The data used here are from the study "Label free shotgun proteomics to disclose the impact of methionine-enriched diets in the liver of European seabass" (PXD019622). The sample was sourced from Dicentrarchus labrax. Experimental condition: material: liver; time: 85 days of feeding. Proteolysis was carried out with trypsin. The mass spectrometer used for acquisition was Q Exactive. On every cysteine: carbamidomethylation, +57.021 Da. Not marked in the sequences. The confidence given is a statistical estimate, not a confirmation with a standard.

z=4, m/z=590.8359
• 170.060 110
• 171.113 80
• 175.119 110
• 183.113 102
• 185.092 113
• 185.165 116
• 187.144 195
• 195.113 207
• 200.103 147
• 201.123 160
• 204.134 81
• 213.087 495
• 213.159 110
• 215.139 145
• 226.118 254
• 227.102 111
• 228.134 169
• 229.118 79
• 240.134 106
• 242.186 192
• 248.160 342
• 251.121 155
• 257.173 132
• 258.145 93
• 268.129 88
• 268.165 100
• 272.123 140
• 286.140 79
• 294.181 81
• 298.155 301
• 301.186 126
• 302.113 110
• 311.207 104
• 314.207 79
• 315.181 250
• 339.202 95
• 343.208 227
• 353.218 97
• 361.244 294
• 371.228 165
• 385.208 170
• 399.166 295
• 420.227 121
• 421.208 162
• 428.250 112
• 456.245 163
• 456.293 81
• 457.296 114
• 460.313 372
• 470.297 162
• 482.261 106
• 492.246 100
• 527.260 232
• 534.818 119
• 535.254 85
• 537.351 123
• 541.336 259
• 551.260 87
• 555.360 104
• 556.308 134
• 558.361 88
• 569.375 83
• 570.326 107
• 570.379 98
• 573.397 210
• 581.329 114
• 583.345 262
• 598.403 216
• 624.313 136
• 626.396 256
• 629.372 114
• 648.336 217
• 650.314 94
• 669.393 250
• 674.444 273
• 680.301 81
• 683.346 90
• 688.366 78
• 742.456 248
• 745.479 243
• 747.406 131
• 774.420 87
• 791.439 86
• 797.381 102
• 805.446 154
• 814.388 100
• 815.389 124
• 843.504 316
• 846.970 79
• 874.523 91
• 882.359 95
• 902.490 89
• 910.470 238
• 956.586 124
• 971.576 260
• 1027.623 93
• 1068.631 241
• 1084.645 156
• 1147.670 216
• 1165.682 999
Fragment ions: 248.16 -> y2 +TK | 361.24 -> y3 +L | 460.31 -> y4 +V | 573.40 -> y5 +L | 674.44 -> y6 +T | 745.48 -> y7 +A | 874.52 -> y8 +E | 971.58 -> y9 +P | 1068.63 -> y10 +P | 534.82 -> y10²⁺ | 1165.68 -> y11 +P | 583.35 -> y11²⁺ | 242.19 -> b2 +IK | 371.23 -> b3 +E | 470.30 -> b4 +V | 541.34 -> b5 +A | 669.39 -> b6 +Q | 1147.67 -> y11-H2O | 353.22 -> b3-H2O | 314.21 -> TLV internal | 399.17 -> PDW internal | 421.21 -> PPPE internal | 428.25 -> KEVA internal | 492.25 -> PPPEA internal | 624.31 -> PDWKP internal
Plausible peptides:
1. IKEVAQPDWKPPPEATLVLTK 0.99
PTMs: none | Theoretical neutral mass: 2359.3151 Da | Precursor mass error: -0.3 ppm | Share of listed intensity explained: 36% | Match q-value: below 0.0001 | Observed mass: 2359.314 Da
Further peaks fit a co-eluting peptide: RVVISAPSADAPMFVMGVNHEK [z=4] - 527.26 -> y4 | 555.36 -> b5 | 626.40 -> b6 | 683.35 -> y6 | 814.39 -> y7